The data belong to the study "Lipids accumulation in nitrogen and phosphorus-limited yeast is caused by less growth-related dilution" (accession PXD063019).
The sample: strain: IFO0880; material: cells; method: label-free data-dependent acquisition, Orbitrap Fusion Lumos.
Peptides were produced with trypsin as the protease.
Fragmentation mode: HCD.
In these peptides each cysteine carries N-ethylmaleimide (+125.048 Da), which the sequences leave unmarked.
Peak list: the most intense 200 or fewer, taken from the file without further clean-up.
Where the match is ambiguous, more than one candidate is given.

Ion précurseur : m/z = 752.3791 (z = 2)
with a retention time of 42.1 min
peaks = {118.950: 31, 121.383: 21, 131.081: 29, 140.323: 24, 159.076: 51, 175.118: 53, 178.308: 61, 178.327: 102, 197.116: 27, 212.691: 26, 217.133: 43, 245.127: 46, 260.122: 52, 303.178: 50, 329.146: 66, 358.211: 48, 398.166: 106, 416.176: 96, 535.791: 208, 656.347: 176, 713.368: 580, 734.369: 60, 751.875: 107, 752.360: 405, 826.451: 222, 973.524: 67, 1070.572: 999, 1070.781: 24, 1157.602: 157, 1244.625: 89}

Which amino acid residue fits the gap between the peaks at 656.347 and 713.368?
Between the peaks lies a gap of 57.021, matching glycine (G), for which the residue mass is 57.021.

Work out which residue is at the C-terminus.
Arginine, written R.

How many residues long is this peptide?
The peptide has 15 residues.

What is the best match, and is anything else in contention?
SATSSPFLGPQQGAR [99%]

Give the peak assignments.
y1 (175.118), y3 (303.178), y6 (656.347), y7 (713.368), y8 (826.451), y9 (973.524), y10 (1070.572), y10(2+) (535.791), y11 (1157.602), y12 (1244.625), b2 (159.076), b3 (260.122), b4-H2O (329.146), b5-H2O (416.176), a2 (131.081), internal PF-CO (217.133), internal PF (245.127), internal PFL (358.211)

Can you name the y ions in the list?
y1, y3, y6, y7, y8, y9, y10, y11 and y12.

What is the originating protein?
BY PROTMAP: gi|472584899|gb|EMS22474.1| transcription regulator [Rhodosporidium toruloides NP11] gi|647400966|emb|CDR46857.1| RHTO0S13e02608g1_1 [Rhodosporidium toruloides] (FGENESH: predicted gene_16.165, A0A0K3CQM7, Rhodotorula toruloides), residues 576 to 590; number of other genes with the same peptide: 2.

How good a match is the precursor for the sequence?
The calculated m/z equals 752.3812; accordingly, the error equals -2.7 ppm.

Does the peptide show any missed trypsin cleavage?
Missed sites: 0.